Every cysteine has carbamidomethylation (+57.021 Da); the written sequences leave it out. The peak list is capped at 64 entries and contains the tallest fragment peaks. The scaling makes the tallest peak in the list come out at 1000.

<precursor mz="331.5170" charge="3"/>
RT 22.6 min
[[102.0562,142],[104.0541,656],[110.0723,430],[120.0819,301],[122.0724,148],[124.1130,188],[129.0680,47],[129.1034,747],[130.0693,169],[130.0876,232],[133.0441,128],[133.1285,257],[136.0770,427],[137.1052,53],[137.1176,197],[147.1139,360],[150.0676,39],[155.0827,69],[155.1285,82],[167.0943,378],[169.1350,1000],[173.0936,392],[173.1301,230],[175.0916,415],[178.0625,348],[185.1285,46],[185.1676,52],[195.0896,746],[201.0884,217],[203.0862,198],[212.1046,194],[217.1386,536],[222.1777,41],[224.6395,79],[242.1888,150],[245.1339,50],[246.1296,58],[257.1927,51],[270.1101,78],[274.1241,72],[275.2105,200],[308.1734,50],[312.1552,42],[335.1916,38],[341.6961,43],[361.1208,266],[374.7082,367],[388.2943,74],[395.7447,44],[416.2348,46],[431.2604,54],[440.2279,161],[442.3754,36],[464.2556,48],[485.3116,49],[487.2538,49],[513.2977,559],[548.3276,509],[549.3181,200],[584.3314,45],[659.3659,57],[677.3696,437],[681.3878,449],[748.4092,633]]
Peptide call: LMAECLKK
Posterior probability: 99%
Other candidates: none
Precursor mass error: +9.8 ppm
Backbone bonds with an ion: 7 of 7
Source protein: Serine/threonine-protein kinase B-raf (BRAF, P15056)
Protein positions: 692-699
Observed mass: 991.529 Da
Residues whose order the peaks leave open: none
Identified fragments: 147.1139: y1+ +K; 275.2105: y2+ +K; 388.2943: y3+ +L; 548.3276: y4+ +C; 677.3696: y5+ +E; 748.4092: y6+ +A; 374.7082: y6++; 440.2279: y7++ +M; 245.1339: b2+ +LM; 129.1034: y1-H2O+; 130.0876: y1-NH3+; 659.3659: y5-H2O+; 217.1386: a2+; 361.1208: internal-AEC; 102.0562: imm(E); 104.0541: imm(M); 133.0441: imm(C(cam))

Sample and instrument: The material is from Homo sapiens. Sample conditions: extract: whole proteome; method: triplex SILAC (light/medium/heavy), basic reversed-phase fractionation, Q Exactive; silac mix: light lenalidomide 1 uM, medium lenalidomide 10 uM, heavy DMSO; fraction: 01. For digestion, trypsin was used. How were the ions fragmented? By HCD.